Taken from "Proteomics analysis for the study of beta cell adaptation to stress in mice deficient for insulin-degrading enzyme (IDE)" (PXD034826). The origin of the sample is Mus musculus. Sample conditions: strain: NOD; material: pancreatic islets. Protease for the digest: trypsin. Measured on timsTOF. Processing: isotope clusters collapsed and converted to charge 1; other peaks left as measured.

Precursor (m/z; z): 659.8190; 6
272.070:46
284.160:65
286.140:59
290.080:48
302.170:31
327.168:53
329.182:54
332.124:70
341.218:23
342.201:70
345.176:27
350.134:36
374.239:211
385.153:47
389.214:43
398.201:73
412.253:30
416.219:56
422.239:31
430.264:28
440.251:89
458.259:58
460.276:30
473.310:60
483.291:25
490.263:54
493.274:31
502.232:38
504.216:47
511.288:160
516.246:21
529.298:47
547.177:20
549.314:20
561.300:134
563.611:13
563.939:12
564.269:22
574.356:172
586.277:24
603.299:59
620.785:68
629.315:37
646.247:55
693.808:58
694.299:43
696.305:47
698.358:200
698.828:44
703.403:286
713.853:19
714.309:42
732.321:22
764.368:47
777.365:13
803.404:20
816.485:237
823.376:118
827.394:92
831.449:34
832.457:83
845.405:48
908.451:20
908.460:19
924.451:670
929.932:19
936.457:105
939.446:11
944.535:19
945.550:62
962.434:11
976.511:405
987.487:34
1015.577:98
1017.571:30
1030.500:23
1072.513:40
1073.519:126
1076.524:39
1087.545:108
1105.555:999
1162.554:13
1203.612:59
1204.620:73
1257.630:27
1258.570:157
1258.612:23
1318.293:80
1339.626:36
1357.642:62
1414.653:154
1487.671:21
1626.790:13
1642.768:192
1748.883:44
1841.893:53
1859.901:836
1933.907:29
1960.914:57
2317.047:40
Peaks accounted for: no assignments
Matches: unassigned
Measured neutral mass: 3952.870 Da